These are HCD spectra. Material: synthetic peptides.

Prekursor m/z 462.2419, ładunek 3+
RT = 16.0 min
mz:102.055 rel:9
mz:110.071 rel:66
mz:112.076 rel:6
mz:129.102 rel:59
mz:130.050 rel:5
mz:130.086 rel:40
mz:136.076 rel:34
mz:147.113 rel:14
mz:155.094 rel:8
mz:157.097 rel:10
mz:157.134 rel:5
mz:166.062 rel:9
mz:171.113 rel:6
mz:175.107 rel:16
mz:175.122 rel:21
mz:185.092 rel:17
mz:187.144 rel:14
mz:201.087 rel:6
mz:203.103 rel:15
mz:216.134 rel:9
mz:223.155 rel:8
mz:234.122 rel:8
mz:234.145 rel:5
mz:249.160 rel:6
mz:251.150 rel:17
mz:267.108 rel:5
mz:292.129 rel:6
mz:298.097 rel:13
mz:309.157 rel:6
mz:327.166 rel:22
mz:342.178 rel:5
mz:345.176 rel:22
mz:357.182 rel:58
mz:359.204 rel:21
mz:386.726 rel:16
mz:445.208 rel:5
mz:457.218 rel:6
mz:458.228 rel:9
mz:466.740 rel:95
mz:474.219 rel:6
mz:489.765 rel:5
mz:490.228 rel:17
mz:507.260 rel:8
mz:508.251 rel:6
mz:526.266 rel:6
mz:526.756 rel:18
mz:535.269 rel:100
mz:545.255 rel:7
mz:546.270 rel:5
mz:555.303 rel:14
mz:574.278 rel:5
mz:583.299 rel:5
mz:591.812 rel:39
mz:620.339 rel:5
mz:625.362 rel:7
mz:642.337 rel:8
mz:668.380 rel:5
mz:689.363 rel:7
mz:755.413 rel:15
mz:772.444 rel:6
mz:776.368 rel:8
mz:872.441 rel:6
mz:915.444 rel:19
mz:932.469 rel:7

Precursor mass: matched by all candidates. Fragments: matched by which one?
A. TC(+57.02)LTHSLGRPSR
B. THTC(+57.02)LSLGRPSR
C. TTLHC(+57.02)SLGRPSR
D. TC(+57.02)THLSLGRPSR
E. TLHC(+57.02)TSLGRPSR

TTLHC(+57.02)SLGRPSR, option C. Count the b and y ions that match: 5 for A, 5 for B, 10 for C, 5 for D and 5 for E.

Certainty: confident
Ion assignments: H immonium at 110.071, internal LG at 171.113, a2 at 175.107, y1 at 175.122, b2-H2O at 185.092, b2 at 203.103, internal LH-CO at 223.155, internal LH at 251.150, internal HC(+57.02) at 298.097, y3-NH3 at 342.178, y9+++ at 357.182, y3 at 359.204, y7++ at 386.726, y8-NH3++ at 458.228, y8++ at 466.740, y9-H2O++ at 526.266, y9-NH3++ at 526.756, y9++ at 535.269, y5-NH3 at 555.303, y10-NH3++ at 583.299, y10++ at 591.812, y11++ at 642.337, y6-NH3 at 668.380, y7-NH3 at 755.413, y7 at 772.444, y8-NH3 at 915.444, y8 at 932.469